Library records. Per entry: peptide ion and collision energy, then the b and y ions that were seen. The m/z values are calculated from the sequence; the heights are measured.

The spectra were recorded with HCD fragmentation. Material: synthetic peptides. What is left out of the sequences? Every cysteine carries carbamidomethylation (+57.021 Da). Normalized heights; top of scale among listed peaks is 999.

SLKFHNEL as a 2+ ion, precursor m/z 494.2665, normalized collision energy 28
> 787.410 / 999 y6
> 132.102 / 589 y1
> 364.198 / 500 b6²⁺
> 394.208 / 460 y6²⁺
> 659.315 / 410 y5
> 201.123 / 350 b2
> 613.346 / 340 b5
> 512.246 / 250 y4
> 727.389 / 230 b6
> 450.751 / 200 y7²⁺
> 476.287 / 180 b4
> 375.187 / 110 y3
> 261.145 / 50 y2
> 307.176 / 50 b5²⁺
> 329.218 / 40 b3
> 900.494 / 30 y7

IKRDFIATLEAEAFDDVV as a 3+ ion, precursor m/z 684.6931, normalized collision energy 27
> 918.462 / 999 b16²⁺
> 729.901 / 380 b13²⁺
> 967.997 / 210 b17²⁺
> 694.383 / 190 b12²⁺
> 118.086 / 150 y1
> 860.949 / 100 b15²⁺
> 803.435 / 80 b14²⁺
> 629.861 / 60 b11²⁺
> 594.343 / 40 b10²⁺
> 217.155 / 30 y2
> 529.821 / 30 b9²⁺
> 1058.636 / 30 b9
> 773.467 / 20 b6
> 844.504 / 20 b7
> 1187.678 / 20 b10

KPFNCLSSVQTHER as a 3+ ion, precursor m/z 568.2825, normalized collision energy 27
> 542.268 / 999 y4
> 670.327 / 999 y5
> 787.873 / 999 y13²⁺
> 175.119 / 428 y1
> 441.220 / 428 y3
> 739.346 / 428 y12²⁺
> 934.445 / 428 b8
> 271.638 / 285 y4²⁺
> 647.297 / 285 b5
> 769.395 / 285 y6
> 856.427 / 285 y7
> 943.459 / 285 y8
> 1033.514 / 285 b9
> 304.162 / 143 y2
> 665.812 / 143 y11²⁺

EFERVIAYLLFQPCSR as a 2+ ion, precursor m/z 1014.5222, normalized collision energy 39
> 175.119 / 999 y1
> 519.234 / 839 y4
> 1254.630 / 829 y10
> 1367.714 / 699 y11
> 1020.530 / 649 y8
> 1121.599 / 609 b9
> 907.445 / 519 y7
> 1183.593 / 509 y9
> 1234.683 / 500 b10
> 794.361 / 490 y6
> 277.118 / 440 b2
> 562.262 / 420 b4
> 1008.515 / 370 b8
> 1509.810 / 360 b12
> 1381.751 / 330 b11
> 1466.782 / 260 y12

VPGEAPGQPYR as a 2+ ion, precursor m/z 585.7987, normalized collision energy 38
> 717.368 / 999 y6
> 974.469 / 539 y9
> 788.405 / 350 y7
> 435.235 / 170 y3
> 917.448 / 120 y8
> 1071.522 / 110 y10
> 620.315 / 100 y5
> 175.119 / 90 y1
> 359.188 / 90 y6²⁺
> 536.265 / 90 y10²⁺
> 197.128 / 60 b2
> 383.193 / 50 b4
> 254.150 / 30 b3
> 454.230 / 20 b5
> 563.294 / 20 y4
> 394.706 / 10 y7²⁺

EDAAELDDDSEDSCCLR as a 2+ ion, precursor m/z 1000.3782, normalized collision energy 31
> 1371.479 / 999 y11
> 1484.563 / 739 y12
> 1026.398 / 569 y8
> 695.296 / 549 y5
> 1256.452 / 539 y10
> 316.114 / 450 b3
> 1141.425 / 440 y9
> 1613.605 / 350 y13
> 810.323 / 320 y6
> 387.151 / 260 b4
> 245.077 / 240 b2
> 939.366 / 220 y7
> 516.194 / 140 b5
> 175.119 / 120 y1
> 448.234 / 110 y3
> 608.264 / 110 y4
> 1684.642 / 70 y14
> 288.203 / 60 y2